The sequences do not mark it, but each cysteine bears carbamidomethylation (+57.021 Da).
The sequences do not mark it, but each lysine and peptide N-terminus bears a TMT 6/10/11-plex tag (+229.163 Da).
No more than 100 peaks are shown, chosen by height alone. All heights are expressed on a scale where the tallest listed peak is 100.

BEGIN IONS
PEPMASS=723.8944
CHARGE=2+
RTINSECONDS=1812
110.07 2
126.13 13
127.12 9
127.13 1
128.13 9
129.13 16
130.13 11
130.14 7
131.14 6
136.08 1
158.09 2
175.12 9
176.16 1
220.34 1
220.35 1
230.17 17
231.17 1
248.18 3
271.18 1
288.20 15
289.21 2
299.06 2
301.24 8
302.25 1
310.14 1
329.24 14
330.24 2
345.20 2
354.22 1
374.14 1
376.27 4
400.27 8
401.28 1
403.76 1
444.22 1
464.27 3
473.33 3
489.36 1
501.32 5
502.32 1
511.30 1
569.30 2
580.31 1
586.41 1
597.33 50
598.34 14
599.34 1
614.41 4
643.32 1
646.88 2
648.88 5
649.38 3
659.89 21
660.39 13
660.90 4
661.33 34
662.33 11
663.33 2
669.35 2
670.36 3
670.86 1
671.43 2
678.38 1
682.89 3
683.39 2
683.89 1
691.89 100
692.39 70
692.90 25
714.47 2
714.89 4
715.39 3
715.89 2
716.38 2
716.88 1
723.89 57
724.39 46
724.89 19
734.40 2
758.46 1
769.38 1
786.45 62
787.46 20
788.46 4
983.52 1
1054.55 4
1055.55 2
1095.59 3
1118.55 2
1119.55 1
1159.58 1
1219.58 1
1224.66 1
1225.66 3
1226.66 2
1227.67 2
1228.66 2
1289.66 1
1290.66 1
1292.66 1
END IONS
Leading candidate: VATLGDPM(ox)EIR (very strong)
Mods: oxidation on M8 | Chemical formula: C59[13C]4H108N15[15N]O20S | Explained intensity: 86% | Bond coverage: 8 of 10 | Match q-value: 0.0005 | Observed mass: 1445.774 Da | Order not shown by the fragments: P7-E9
Ion assignments: 126.13 (reporter ion) | 127.12 (reporter ion) | 127.13 (reporter ion) | 128.13 (reporter ion) | 129.13 (reporter ion) | 130.13 (reporter ion) | 130.14 (reporter ion) | 131.14 (reporter ion) | 158.09 (y1-NH3) | 175.12 (y1) | 230.17 (cleaved tag) | 231.17 (cleaved tag isotope) | 271.18 (y2-NH3) | 288.20 (y2) | 289.21 (y2 isotope) | 301.24 (a1) | 302.25 (a1 isotope) | 329.24 (b1) | 330.24 (b1 isotope) | 374.14 (internal PM(ox)E) | 400.27 (b2) | 401.28 (b2 isotope) | 473.33 (a3) | 501.32 (b3) | 502.32 (b3 isotope) | 586.41 (a4) | 597.33 (y5-CH4SO) | 598.34 (y5-CH4SO isotope) | 599.34 (y5-CH4SO 2nd isotope) | 614.41 (b4) | 643.32 (y5-H2O) | 661.33 (y5) | 662.33 (y5 isotope) | 663.33 (y5 2nd isotope) | 671.43 (b5) | 691.89 (p-CH4SO++) | 692.39 (p-CH4SO++ isotope) | 692.90 (p-CH4SO++ 2nd isotope) | 714.89 (p-H2O++) | 715.39 (p-H2O++ isotope) | 715.89 (p-H2O++ 2nd isotope) | 723.89 (p++) | 724.39 (p++ isotope) | 724.89 (p++ 2nd isotope) | 758.46 (a6) | 769.38 (y7-CH4SO) | 786.45 (b6) | 787.46 (b6 isotope) | 788.46 (b6 2nd isotope) | 983.52 (y9-CH4SO) | 1054.55 (y10-CH4SO) | 1055.55 (y10-CH4SO isotope) | 1095.59 (b9-CH4SO) | 1118.55 (y10) | 1119.55 (y10 isotope) | 1159.58 (b9)

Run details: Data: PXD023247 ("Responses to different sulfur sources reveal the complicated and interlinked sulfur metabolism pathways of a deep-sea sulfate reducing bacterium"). In terms of species, the sample is from Oceanidesulfovibrio marinus. Recorded for this sample: run type: fraction series; strain: CS1; material: cells. Peptides were produced with trypsin as the protease. The instrument was Q Exactive Plus, and the fragmentation method was HCD.